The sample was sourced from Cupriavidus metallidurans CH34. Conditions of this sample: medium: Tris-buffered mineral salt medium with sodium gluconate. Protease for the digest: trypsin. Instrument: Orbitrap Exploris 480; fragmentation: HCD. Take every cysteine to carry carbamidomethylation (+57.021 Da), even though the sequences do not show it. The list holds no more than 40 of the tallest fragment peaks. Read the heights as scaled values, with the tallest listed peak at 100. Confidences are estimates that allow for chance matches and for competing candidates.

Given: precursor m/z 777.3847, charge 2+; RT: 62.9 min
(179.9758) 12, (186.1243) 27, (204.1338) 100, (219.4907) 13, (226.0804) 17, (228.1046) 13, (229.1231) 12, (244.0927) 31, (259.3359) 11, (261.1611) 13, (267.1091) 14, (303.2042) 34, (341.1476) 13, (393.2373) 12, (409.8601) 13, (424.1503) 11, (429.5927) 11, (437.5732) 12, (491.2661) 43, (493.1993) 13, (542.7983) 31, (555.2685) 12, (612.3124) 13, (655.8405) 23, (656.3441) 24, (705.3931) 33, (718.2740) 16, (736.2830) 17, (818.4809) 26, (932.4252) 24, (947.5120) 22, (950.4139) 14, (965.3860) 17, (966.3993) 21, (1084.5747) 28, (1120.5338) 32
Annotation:
- 204.1338: y2 +GK
- 303.2042: y3 +V
- 491.2661: y5 +GM
- 705.3931: y7 +TI
- 818.4809: y8 +I
- 947.5120: y9 +E
- 1084.5747: y10 +H
- 542.7983: y10^2
- 655.8405: y12^2 +PE
- 244.0927: b2 +EN
- 341.1476: b3 +P
- 736.2830: b6 +EHE
- 950.4139: b8 +IT
- 1120.5338: b10 +IG
- 186.1243: y2-H2O
- 226.0804: b2-H2O
- 718.2740: b6-H2O
- 932.4252: b8-H2O
- 267.1091: int. EH
- 656.3441: y12^2 isotope
Match: ENPEHEITIGMVGK
Confidence: very strong, 99%
Modifications: none
Calculated monoisotopic mass: 1552.7555 Da
Mass error: -0.4 ppm
Matched intensity: 73%
Bond coverage: 11 of 13
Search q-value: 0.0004
From protein: CTP synthase (pyrG, Q1LPI8)
Position in protein: 288-301
Protein's organism: Cupriavidus metallidurans